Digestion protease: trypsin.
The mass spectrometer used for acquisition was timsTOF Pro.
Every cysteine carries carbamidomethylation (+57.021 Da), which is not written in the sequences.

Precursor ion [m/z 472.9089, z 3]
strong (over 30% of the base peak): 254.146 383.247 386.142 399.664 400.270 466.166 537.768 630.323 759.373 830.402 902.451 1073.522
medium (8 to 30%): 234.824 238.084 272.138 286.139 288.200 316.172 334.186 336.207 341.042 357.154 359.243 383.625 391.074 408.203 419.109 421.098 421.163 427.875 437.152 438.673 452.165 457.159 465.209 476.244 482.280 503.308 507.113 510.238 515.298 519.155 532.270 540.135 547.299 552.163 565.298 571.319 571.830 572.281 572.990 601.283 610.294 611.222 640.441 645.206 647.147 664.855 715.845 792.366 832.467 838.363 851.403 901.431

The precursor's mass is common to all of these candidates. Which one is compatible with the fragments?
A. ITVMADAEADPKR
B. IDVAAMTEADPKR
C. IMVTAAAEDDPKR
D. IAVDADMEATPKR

C, namely IMVTAAAEDDPKR. Count of matched b and y ions: 3 for A, 2 for B, 7 for C and 1 for D.

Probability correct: 0.99
Explained peaks:
y3-NH3	383.25
y3	400.27
internal EDDP	457.16
y4	515.30
y5	630.32
y6	759.37
y7	830.40
y8	901.43
y10	1073.52